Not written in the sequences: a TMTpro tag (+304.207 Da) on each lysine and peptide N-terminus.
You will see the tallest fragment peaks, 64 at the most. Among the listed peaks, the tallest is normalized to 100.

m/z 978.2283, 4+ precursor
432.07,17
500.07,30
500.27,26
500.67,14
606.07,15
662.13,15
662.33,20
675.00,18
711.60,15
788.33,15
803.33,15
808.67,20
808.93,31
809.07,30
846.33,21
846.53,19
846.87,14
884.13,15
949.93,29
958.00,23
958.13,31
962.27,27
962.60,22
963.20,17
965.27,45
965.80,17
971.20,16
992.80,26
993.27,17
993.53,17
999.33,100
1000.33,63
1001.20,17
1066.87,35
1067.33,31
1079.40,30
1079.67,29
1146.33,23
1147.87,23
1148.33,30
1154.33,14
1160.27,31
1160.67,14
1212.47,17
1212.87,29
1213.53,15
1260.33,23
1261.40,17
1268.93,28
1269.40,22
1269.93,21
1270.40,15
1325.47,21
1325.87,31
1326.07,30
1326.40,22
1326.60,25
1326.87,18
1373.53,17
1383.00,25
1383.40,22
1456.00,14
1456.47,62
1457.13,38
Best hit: ADN[+0.9840]NFNKEQQN[+0.9840]AFYEILNM[+15.9949]PNLNEEQR - 0.15 or ADN[+0.9840]NFN[+0.9840]KEQQNAFYEILNM[+15.9949]PNLNEEQR - 0.10 or ADN[+0.9840]N[+0.9840]FNKEQQNAFYEILNM[+15.9949]PNLNEEQR - 0.10 or ADN[+0.9840]NFNKEQQ[+0.9840]NAFYEILNM[+15.9949]PNLNEEQR - 0.05
Ion assignments for the first candidate: 432.07: y3, 500.27: y8^2, 788.33: y6, 808.67: y13^2, 993.27: b12^2, 999.33: y8 or y16^2, 1066.87: b13^2, 1146.33: y9, 1148.33: b14^2, 1212.87: b15^2, 1260.33: b16-18^2 or y10, 1269.40: b16^2, 1325.87: b17^2, 1373.53: y11, 1383.00: b18^2, 1456.47: b19^2

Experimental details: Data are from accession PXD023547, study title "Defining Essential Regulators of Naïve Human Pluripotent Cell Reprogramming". The sample material stems from Homo sapiens. enzyme=trypsin. Fragmentation: CID; instrument: Orbitrap Fusion Lumos. Low-resolution MS/MS; allow 0.5 m/z on fragment masses.